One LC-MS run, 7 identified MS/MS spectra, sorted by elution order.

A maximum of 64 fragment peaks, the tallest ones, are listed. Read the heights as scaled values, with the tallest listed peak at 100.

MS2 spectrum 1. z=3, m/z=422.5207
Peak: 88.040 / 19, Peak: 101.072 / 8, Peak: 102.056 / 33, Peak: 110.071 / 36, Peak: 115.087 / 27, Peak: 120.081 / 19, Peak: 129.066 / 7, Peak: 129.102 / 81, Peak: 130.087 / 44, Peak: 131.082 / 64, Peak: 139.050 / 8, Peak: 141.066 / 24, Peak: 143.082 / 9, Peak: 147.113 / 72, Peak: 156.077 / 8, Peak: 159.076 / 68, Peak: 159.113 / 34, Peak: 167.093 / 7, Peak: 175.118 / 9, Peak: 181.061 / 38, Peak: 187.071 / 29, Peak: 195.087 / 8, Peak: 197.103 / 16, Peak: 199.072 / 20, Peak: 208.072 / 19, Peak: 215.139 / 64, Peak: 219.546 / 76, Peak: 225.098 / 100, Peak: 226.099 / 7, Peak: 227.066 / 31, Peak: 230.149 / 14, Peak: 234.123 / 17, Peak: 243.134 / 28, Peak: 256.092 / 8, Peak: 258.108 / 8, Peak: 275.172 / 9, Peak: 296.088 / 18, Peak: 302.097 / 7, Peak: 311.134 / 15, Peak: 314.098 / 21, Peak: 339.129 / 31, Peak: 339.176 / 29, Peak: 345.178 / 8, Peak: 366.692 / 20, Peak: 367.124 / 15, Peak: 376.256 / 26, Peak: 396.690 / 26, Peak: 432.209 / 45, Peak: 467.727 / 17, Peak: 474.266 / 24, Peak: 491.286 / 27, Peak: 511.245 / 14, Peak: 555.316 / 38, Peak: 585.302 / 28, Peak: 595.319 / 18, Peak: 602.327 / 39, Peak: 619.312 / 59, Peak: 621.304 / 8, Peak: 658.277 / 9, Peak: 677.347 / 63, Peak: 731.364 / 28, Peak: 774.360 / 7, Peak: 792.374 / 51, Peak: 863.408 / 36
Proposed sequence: EDSAADGEDTKK
Assignment confidence: very strong, 99%
Matched peaks:
Peak: 88.040 / 19 immonium D, Peak: 101.072 / 8 none, Peak: 102.056 / 33 a1, Peak: 110.071 / 36 none, Peak: 115.087 / 27 none, Peak: 120.081 / 19 none, Peak: 129.066 / 7 none, Peak: 129.102 / 81 y1-H2O, Peak: 130.087 / 44 y1-NH3, Peak: 131.082 / 64 none, Peak: 139.050 / 8 none, Peak: 141.066 / 24 none, Peak: 143.082 / 9 none, Peak: 147.113 / 72 y1, Peak: 156.077 / 8 none, Peak: 159.076 / 68 none, Peak: 159.113 / 34 none, Peak: 167.093 / 7 none, Peak: 175.118 / 9 none, Peak: 181.061 / 38 none, Peak: 187.071 / 29 none, Peak: 195.087 / 8 none, Peak: 197.103 / 16 none, Peak: 199.072 / 20 none, Peak: 208.072 / 19 none, Peak: 215.139 / 64 none, Peak: 219.546 / 76 none, Peak: 225.098 / 100 none, Peak: 226.099 / 7 none, Peak: 227.066 / 31 b2-H2O, Peak: 230.149 / 14 none, Peak: 234.123 / 17 none, Peak: 243.134 / 28 none, Peak: 256.092 / 8 none, Peak: 258.108 / 8 AAD internal, Peak: 275.172 / 9 none, Peak: 296.088 / 18 none, Peak: 302.097 / 7 DGE internal, Peak: 311.134 / 15 none, Peak: 314.098 / 21 b3-H2O, Peak: 339.129 / 31 none, Peak: 339.176 / 29 y6 2+, Peak: 345.178 / 8 DTK internal, Peak: 366.692 / 20 none, Peak: 367.124 / 15 none, Peak: 376.256 / 26 y3, Peak: 396.690 / 26 y7 2+, Peak: 432.209 / 45 y8 2+, Peak: 467.727 / 17 y9 2+, Peak: 474.266 / 24 none, Peak: 491.286 / 27 y4, Peak: 511.245 / 14 y10 2+, Peak: 555.316 / 38 none, Peak: 585.302 / 28 none, Peak: 595.319 / 18 none, Peak: 602.327 / 39 none, Peak: 619.312 / 59 none, Peak: 621.304 / 8 none, Peak: 658.277 / 9 none, Peak: 677.347 / 63 y6, Peak: 731.364 / 28 none, Peak: 774.360 / 7 y7-H2O, Peak: 792.374 / 51 y7, Peak: 863.408 / 36 y8

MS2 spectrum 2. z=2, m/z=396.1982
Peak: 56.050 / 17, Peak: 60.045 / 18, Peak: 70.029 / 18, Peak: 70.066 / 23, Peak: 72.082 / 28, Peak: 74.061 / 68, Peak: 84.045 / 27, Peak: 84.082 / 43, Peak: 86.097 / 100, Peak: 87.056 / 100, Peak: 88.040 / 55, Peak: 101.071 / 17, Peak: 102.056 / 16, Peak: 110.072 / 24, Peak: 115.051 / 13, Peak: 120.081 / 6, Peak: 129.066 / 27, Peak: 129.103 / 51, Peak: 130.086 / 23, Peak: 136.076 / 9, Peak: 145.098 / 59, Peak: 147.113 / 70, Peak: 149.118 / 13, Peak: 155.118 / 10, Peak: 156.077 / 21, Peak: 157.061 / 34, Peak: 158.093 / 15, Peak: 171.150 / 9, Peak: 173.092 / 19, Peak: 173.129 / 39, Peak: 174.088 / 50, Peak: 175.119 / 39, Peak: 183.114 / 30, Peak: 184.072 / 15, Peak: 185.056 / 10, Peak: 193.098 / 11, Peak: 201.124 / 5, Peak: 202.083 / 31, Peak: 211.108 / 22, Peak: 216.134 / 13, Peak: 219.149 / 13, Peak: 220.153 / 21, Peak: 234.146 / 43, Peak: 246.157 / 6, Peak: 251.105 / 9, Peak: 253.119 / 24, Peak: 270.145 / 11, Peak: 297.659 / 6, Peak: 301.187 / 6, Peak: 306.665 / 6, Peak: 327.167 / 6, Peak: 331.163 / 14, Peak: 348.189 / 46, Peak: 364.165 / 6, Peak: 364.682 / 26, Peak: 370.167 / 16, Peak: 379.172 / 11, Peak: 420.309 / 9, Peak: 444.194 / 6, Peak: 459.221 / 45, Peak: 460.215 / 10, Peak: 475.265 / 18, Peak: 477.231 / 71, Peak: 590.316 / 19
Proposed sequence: NSIENSK
Assignment confidence: very strong, 99%
Matched peaks:
Peak: 56.050 / 17 none, Peak: 60.045 / 18 immonium S, Peak: 70.029 / 18 none, Peak: 70.066 / 23 none, Peak: 72.082 / 28 none, Peak: 74.061 / 68 none, Peak: 84.045 / 27 immonium E-H2O, Peak: 84.082 / 43 immonium K-NH3, Peak: 86.097 / 100 immonium L/I, Peak: 87.056 / 100 a1, Peak: 88.040 / 55 none, Peak: 101.071 / 17 none, Peak: 102.056 / 16 immonium E, Peak: 110.072 / 24 none, Peak: 115.051 / 13 none, Peak: 120.081 / 6 none, Peak: 129.066 / 27 none, Peak: 129.103 / 51 y1-H2O, Peak: 130.086 / 23 y1-NH3, Peak: 136.076 / 9 none, Peak: 145.098 / 59 none, Peak: 147.113 / 70 y1, Peak: 149.118 / 13 none, Peak: 155.118 / 10 none, Peak: 156.077 / 21 none, Peak: 157.061 / 34 none, Peak: 158.093 / 15 none, Peak: 171.150 / 9 none, Peak: 173.092 / 19 none, Peak: 173.129 / 39 none, Peak: 174.088 / 50 a2, Peak: 175.119 / 39 none, Peak: 183.114 / 30 none, Peak: 184.072 / 15 b2-H2O, Peak: 185.056 / 10 b2-NH3, Peak: 193.098 / 11 none, Peak: 201.124 / 5 none, Peak: 202.083 / 31 b2, Peak: 211.108 / 22 none, Peak: 216.134 / 13 y2-H2O, Peak: 219.149 / 13 none, Peak: 220.153 / 21 none, Peak: 234.146 / 43 y2, Peak: 246.157 / 6 none, Peak: 251.105 / 9 none, Peak: 253.119 / 24 none, Peak: 270.145 / 11 none, Peak: 297.659 / 6 none, Peak: 301.187 / 6 none, Peak: 306.665 / 6 none, Peak: 327.167 / 6 none, Peak: 331.163 / 14 y3-NH3, Peak: 348.189 / 46 y3, Peak: 364.165 / 6 none, Peak: 364.682 / 26 none, Peak: 370.167 / 16 none, Peak: 379.172 / 11 none, Peak: 420.309 / 9 none, Peak: 444.194 / 6 none, Peak: 459.221 / 45 y4-H2O, Peak: 460.215 / 10 none, Peak: 475.265 / 18 none, Peak: 477.231 / 71 y4, Peak: 590.316 / 19 y5

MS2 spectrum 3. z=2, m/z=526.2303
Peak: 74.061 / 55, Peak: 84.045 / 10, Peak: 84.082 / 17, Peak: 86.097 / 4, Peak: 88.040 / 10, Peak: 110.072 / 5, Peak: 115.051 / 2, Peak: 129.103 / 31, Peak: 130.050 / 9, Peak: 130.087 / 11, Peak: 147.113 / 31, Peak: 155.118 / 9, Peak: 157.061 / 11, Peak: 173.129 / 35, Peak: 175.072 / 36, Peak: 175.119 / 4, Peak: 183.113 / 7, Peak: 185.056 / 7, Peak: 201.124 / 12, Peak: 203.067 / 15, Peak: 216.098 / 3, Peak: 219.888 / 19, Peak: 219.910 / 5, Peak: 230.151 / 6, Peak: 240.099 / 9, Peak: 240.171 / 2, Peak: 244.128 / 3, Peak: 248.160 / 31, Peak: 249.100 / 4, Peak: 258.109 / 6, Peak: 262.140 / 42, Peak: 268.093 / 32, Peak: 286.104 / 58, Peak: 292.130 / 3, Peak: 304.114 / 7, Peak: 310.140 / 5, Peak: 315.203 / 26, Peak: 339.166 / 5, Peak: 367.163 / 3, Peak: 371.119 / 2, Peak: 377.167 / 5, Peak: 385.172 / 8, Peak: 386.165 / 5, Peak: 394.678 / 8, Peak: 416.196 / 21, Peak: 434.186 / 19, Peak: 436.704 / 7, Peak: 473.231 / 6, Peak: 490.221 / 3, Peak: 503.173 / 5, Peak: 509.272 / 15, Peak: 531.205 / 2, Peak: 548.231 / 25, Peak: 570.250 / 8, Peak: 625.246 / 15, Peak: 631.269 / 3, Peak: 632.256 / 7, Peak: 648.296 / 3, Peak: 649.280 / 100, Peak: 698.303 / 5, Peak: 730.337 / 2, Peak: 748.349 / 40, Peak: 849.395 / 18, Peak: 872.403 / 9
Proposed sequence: DSTVTNGDDK
Assignment confidence: very strong, 99%
Matched peaks:
Peak: 74.061 / 55 immonium T, Peak: 84.045 / 10 none, Peak: 84.082 / 17 immonium K-NH3, Peak: 86.097 / 4 none, Peak: 88.040 / 10 a1, Peak: 110.072 / 5 none, Peak: 115.051 / 2 none, Peak: 129.103 / 31 y1-H2O, Peak: 130.050 / 9 none, Peak: 130.087 / 11 y1-NH3, Peak: 147.113 / 31 y1, Peak: 155.118 / 9 none, Peak: 157.061 / 11 none, Peak: 173.129 / 35 TV-CO internal, Peak: 175.072 / 36 a2, Peak: 175.119 / 4 none, Peak: 183.113 / 7 TV-H2O internal, Peak: 185.056 / 7 b2-H2O, Peak: 201.124 / 12 TV internal, Peak: 203.067 / 15 b2, Peak: 216.098 / 3 TN internal, Peak: 219.888 / 19 none, Peak: 219.910 / 5 none, Peak: 230.151 / 6 none, Peak: 240.099 / 9 none, Peak: 240.171 / 2 none, Peak: 244.128 / 3 y2-H2O, Peak: 248.160 / 31 none, Peak: 249.100 / 4 none, Peak: 258.109 / 6 none, Peak: 262.140 / 42 y2, Peak: 268.093 / 32 none, Peak: 286.104 / 58 b3-H2O, Peak: 292.130 / 3 none, Peak: 304.114 / 7 b3, Peak: 310.140 / 5 none, Peak: 315.203 / 26 none, Peak: 339.166 / 5 none, Peak: 367.163 / 3 none, Peak: 371.119 / 2 none, Peak: 377.167 / 5 y3, Peak: 385.172 / 8 b4-H2O, Peak: 386.165 / 5 none, Peak: 394.678 / 8 none, Peak: 416.196 / 21 y8-H2O 2+, Peak: 434.186 / 19 y4, Peak: 436.704 / 7 none, Peak: 473.231 / 6 none, Peak: 490.221 / 3 none, Peak: 503.173 / 5 none, Peak: 509.272 / 15 none, Peak: 531.205 / 2 y5-NH3, Peak: 548.231 / 25 y5, Peak: 570.250 / 8 none, Peak: 625.246 / 15 none, Peak: 631.269 / 3 y6-H2O, Peak: 632.256 / 7 y6-NH3, Peak: 648.296 / 3 none, Peak: 649.280 / 100 y6, Peak: 698.303 / 5 none, Peak: 730.337 / 2 y7-H2O, Peak: 748.349 / 40 y7, Peak: 849.395 / 18 y8, Peak: 872.403 / 9 none

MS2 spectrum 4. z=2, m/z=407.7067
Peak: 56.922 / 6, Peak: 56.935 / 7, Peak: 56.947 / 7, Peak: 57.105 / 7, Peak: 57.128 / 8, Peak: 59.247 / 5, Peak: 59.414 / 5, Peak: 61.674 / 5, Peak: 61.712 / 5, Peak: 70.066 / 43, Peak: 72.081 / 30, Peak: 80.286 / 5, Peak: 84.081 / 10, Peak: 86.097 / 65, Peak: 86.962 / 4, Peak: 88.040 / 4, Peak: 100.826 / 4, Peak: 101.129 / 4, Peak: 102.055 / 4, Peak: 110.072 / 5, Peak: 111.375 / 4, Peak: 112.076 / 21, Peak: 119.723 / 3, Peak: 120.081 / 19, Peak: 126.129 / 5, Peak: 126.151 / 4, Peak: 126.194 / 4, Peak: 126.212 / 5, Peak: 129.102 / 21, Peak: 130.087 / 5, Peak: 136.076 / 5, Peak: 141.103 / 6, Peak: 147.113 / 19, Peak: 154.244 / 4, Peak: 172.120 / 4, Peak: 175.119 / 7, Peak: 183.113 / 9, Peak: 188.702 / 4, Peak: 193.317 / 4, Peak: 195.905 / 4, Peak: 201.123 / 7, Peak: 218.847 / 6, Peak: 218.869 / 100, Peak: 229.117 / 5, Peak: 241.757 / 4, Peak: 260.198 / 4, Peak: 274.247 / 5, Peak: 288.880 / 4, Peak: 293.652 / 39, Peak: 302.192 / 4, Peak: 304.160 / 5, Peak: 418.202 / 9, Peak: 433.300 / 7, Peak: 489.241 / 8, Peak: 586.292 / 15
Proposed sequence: LDPANER
Assignment confidence: very strong, 99%
Matched peaks:
Peak: 56.922 / 6 none, Peak: 56.935 / 7 none, Peak: 56.947 / 7 none, Peak: 57.105 / 7 none, Peak: 57.128 / 8 none, Peak: 59.247 / 5 none, Peak: 59.414 / 5 none, Peak: 61.674 / 5 none, Peak: 61.712 / 5 none, Peak: 70.066 / 43 immonium P, Peak: 72.081 / 30 none, Peak: 80.286 / 5 none, Peak: 84.081 / 10 none, Peak: 86.097 / 65 immonium L/I, Peak: 86.962 / 4 none, Peak: 88.040 / 4 immonium D, Peak: 100.826 / 4 none, Peak: 101.129 / 4 none, Peak: 102.055 / 4 immonium E, Peak: 110.072 / 5 none, Peak: 111.375 / 4 none, Peak: 112.076 / 21 none, Peak: 119.723 / 3 none, Peak: 120.081 / 19 none, Peak: 126.129 / 5 none, Peak: 126.151 / 4 none, Peak: 126.194 / 4 none, Peak: 126.212 / 5 none, Peak: 129.102 / 21 none, Peak: 130.087 / 5 none, Peak: 136.076 / 5 none, Peak: 141.103 / 6 none, Peak: 147.113 / 19 none, Peak: 154.244 / 4 none, Peak: 172.120 / 4 none, Peak: 175.119 / 7 y1, Peak: 183.113 / 9 none, Peak: 188.702 / 4 none, Peak: 193.317 / 4 none, Peak: 195.905 / 4 none, Peak: 201.123 / 7 a2, Peak: 218.847 / 6 none, Peak: 218.869 / 100 none, Peak: 229.117 / 5 b2, Peak: 241.757 / 4 none, Peak: 260.198 / 4 none, Peak: 274.247 / 5 none, Peak: 288.880 / 4 none, Peak: 293.652 / 39 y5 2+, Peak: 302.192 / 4 none, Peak: 304.160 / 5 y2, Peak: 418.202 / 9 y3, Peak: 433.300 / 7 none, Peak: 489.241 / 8 y4, Peak: 586.292 / 15 y5

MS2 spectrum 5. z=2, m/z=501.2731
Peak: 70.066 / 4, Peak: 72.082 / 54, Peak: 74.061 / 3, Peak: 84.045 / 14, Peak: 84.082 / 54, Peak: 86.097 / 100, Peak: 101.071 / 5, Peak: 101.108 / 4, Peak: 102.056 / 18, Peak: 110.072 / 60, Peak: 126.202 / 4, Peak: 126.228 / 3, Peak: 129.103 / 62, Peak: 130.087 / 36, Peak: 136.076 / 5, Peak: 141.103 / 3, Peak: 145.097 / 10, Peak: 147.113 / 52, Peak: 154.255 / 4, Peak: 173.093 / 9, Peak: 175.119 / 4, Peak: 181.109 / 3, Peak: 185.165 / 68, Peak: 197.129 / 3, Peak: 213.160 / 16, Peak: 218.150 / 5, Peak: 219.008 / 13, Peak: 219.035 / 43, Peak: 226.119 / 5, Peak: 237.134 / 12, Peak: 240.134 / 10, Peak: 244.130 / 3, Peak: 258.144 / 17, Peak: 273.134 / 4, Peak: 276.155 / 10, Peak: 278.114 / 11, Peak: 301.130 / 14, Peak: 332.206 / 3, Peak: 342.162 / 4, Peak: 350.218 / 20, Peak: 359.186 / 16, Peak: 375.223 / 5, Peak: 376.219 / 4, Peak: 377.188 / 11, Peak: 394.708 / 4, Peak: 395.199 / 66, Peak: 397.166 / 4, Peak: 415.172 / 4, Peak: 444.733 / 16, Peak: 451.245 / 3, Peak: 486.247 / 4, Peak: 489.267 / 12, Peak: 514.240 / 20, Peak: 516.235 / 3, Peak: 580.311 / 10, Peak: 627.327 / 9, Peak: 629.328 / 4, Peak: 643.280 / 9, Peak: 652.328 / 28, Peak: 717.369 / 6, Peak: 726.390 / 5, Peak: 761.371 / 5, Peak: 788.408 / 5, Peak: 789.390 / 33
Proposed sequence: IVHYNVEK
Assignment confidence: very strong, 99%
Matched peaks:
Peak: 70.066 / 4 none, Peak: 72.082 / 54 immonium V, Peak: 74.061 / 3 none, Peak: 84.045 / 14 immonium E-H2O, Peak: 84.082 / 54 immonium K-NH3, Peak: 86.097 / 100 immonium L/I, Peak: 101.071 / 5 none, Peak: 101.108 / 4 immonium K, Peak: 102.056 / 18 immonium E, Peak: 110.072 / 60 immonium H, Peak: 126.202 / 4 none, Peak: 126.228 / 3 none, Peak: 129.103 / 62 y1-H2O, Peak: 130.087 / 36 y1-NH3, Peak: 136.076 / 5 immonium Y, Peak: 141.103 / 3 none, Peak: 145.097 / 10 none, Peak: 147.113 / 52 y1, Peak: 154.255 / 4 none, Peak: 173.093 / 9 none, Peak: 175.119 / 4 none, Peak: 181.109 / 3 none, Peak: 185.165 / 68 a2, Peak: 197.129 / 3 none, Peak: 213.160 / 16 b2, Peak: 218.150 / 5 none, Peak: 219.008 / 13 none, Peak: 219.035 / 43 none, Peak: 226.119 / 5 none, Peak: 237.134 / 12 VH internal, Peak: 240.134 / 10 none, Peak: 244.130 / 3 none, Peak: 258.144 / 17 y2-H2O, Peak: 273.134 / 4 HY-CO internal, Peak: 276.155 / 10 y2, Peak: 278.114 / 11 YN internal, Peak: 301.130 / 14 HY internal, Peak: 332.206 / 3 b3-H2O, Peak: 342.162 / 4 none, Peak: 350.218 / 20 b3, Peak: 359.186 / 16 none, Peak: 375.223 / 5 y3, Peak: 376.219 / 4 none, Peak: 377.188 / 11 none, Peak: 394.708 / 4 none, Peak: 395.199 / 66 y6 2+, Peak: 397.166 / 4 none, Peak: 415.172 / 4 HYN internal, Peak: 444.733 / 16 y7 2+, Peak: 451.245 / 3 none, Peak: 486.247 / 4 none, Peak: 489.267 / 12 y4, Peak: 514.240 / 20 VHYN internal, Peak: 516.235 / 3 none, Peak: 580.311 / 10 none, Peak: 627.327 / 9 b5, Peak: 629.328 / 4 none, Peak: 643.280 / 9 none, Peak: 652.328 / 28 y5, Peak: 717.369 / 6 none, Peak: 726.390 / 5 b6, Peak: 761.371 / 5 none, Peak: 788.408 / 5 none, Peak: 789.390 / 33 y6

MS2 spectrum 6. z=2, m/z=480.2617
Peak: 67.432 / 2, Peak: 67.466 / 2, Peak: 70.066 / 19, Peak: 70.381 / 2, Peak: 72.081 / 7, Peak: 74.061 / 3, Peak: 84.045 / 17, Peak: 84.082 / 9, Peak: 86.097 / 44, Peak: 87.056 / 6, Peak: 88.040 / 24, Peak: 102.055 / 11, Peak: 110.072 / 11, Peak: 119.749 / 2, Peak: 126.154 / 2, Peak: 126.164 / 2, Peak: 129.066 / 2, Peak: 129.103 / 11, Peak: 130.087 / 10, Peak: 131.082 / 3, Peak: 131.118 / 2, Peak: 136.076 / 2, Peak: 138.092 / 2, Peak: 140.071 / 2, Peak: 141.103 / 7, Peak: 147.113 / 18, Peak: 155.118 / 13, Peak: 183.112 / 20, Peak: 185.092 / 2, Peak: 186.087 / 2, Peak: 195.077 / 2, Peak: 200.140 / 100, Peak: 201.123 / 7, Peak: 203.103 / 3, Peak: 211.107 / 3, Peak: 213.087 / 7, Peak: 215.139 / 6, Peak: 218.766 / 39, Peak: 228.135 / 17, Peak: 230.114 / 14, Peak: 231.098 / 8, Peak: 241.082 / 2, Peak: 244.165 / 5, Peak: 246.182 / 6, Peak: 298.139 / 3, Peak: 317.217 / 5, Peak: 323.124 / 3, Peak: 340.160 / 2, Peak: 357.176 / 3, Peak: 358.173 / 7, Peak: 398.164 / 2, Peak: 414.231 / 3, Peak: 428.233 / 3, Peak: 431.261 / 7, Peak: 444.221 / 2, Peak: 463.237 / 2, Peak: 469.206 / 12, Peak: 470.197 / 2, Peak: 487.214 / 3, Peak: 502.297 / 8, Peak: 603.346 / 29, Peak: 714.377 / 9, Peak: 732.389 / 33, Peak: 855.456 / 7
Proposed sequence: NLETANAVK
Assignment confidence: very strong, 99%
Matched peaks:
Peak: 67.432 / 2 none, Peak: 67.466 / 2 none, Peak: 70.066 / 19 none, Peak: 70.381 / 2 none, Peak: 72.081 / 7 immonium V, Peak: 74.061 / 3 immonium T, Peak: 84.045 / 17 immonium E-H2O, Peak: 84.082 / 9 immonium K-NH3, Peak: 86.097 / 44 immonium L/I, Peak: 87.056 / 6 a1, Peak: 88.040 / 24 none, Peak: 102.055 / 11 immonium E, Peak: 110.072 / 11 none, Peak: 119.749 / 2 none, Peak: 126.154 / 2 none, Peak: 126.164 / 2 none, Peak: 129.066 / 2 none, Peak: 129.103 / 11 y1-H2O, Peak: 130.087 / 10 y1-NH3, Peak: 131.082 / 3 none, Peak: 131.118 / 2 none, Peak: 136.076 / 2 none, Peak: 138.092 / 2 none, Peak: 140.071 / 2 none, Peak: 141.103 / 7 none, Peak: 147.113 / 18 y1, Peak: 155.118 / 13 none, Peak: 183.112 / 20 none, Peak: 185.092 / 2 none, Peak: 186.087 / 2 AN internal, Peak: 195.077 / 2 none, Peak: 200.140 / 100 a2, Peak: 201.123 / 7 none, Peak: 203.103 / 3 ET-CO internal, Peak: 211.107 / 3 b2-NH3, Peak: 213.087 / 7 ET-H2O internal, Peak: 215.139 / 6 none, Peak: 218.766 / 39 none, Peak: 228.135 / 17 b2, Peak: 230.114 / 14 none, Peak: 231.098 / 8 ET internal, Peak: 241.082 / 2 none, Peak: 244.165 / 5 none, Peak: 246.182 / 6 y2, Peak: 298.139 / 3 none, Peak: 317.217 / 5 y3, Peak: 323.124 / 3 none, Peak: 340.160 / 2 none, Peak: 357.176 / 3 b3, Peak: 358.173 / 7 TANA internal, Peak: 398.164 / 2 none, Peak: 414.231 / 3 y4-NH3, Peak: 428.233 / 3 none, Peak: 431.261 / 7 y4, Peak: 444.221 / 2 none, Peak: 463.237 / 2 none, Peak: 469.206 / 12 none, Peak: 470.197 / 2 none, Peak: 487.214 / 3 none, Peak: 502.297 / 8 y5, Peak: 603.346 / 29 y6, Peak: 714.377 / 9 y7-H2O, Peak: 732.389 / 33 y7, Peak: 855.456 / 7 none

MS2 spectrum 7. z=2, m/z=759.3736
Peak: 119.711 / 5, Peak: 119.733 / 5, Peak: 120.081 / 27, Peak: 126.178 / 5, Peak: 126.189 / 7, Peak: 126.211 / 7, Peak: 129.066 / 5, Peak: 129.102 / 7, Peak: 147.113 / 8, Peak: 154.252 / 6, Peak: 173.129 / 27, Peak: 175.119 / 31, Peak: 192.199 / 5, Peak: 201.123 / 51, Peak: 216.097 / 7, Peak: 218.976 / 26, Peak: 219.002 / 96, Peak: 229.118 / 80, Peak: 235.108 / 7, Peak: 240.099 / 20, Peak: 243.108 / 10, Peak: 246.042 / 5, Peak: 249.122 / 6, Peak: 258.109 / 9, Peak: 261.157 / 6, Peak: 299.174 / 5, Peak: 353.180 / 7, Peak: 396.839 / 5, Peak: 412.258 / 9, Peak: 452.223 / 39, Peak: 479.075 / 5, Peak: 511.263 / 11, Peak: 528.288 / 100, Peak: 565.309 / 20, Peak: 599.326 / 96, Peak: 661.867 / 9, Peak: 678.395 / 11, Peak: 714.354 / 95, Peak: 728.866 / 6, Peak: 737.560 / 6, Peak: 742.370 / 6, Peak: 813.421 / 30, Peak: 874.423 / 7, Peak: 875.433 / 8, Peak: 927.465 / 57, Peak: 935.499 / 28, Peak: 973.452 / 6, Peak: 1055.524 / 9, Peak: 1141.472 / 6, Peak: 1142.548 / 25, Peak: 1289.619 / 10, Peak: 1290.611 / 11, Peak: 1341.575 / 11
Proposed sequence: VEFSQNVDAPQQR
Assignment confidence: very strong, 99%
Matched peaks:
Peak: 119.711 / 5 none, Peak: 119.733 / 5 none, Peak: 120.081 / 27 immonium F, Peak: 126.178 / 5 none, Peak: 126.189 / 7 none, Peak: 126.211 / 7 none, Peak: 129.066 / 5 none, Peak: 129.102 / 7 none, Peak: 147.113 / 8 none, Peak: 154.252 / 6 none, Peak: 173.129 / 27 none, Peak: 175.119 / 31 y1, Peak: 192.199 / 5 none, Peak: 201.123 / 51 a2, Peak: 216.097 / 7 SQ internal, Peak: 218.976 / 26 none, Peak: 219.002 / 96 none, Peak: 229.118 / 80 b2, Peak: 235.108 / 7 FS internal, Peak: 240.099 / 20 none, Peak: 243.108 / 10 QN internal, Peak: 246.042 / 5 none, Peak: 249.122 / 6 none, Peak: 258.109 / 9 none, Peak: 261.157 / 6 none, Peak: 299.174 / 5 none, Peak: 353.180 / 7 none, Peak: 396.839 / 5 none, Peak: 412.258 / 9 none, Peak: 452.223 / 39 none, Peak: 479.075 / 5 none, Peak: 511.263 / 11 y4-NH3, Peak: 528.288 / 100 y4, Peak: 565.309 / 20 none, Peak: 599.326 / 96 y5, Peak: 661.867 / 9 none, Peak: 678.395 / 11 none, Peak: 714.354 / 95 y6, Peak: 728.866 / 6 none, Peak: 737.560 / 6 none, Peak: 742.370 / 6 none, Peak: 813.421 / 30 y7, Peak: 874.423 / 7 none, Peak: 875.433 / 8 none, Peak: 927.465 / 57 y8, Peak: 935.499 / 28 none, Peak: 973.452 / 6 none, Peak: 1055.524 / 9 y9, Peak: 1141.472 / 6 none, Peak: 1142.548 / 25 y10, Peak: 1289.619 / 10 y11, Peak: 1290.611 / 11 none, Peak: 1341.575 / 11 none

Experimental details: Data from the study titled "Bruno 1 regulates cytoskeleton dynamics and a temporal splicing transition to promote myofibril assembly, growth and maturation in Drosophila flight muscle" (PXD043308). The sample was taken from Drosophila melanogaster. The study examines how the CELF family RNA-binding protein Bruno 1 (Bru1) controls myofibril assembly, growth and maturation and a developmental splicing transition in Drosophila indirect flight muscle. Whole-proteome label-free mass spectrometry compared control (w1118) and bru1 mutant (bru1M2) flight muscle at 72 h after puparium formation and in 1-day adults, with 4 biological replicates per genotype, alongside mRNA-Seq. Proteolysis was carried out with trypsin. Instrument used: Q Exactive HF. Fragmentation used: HCD.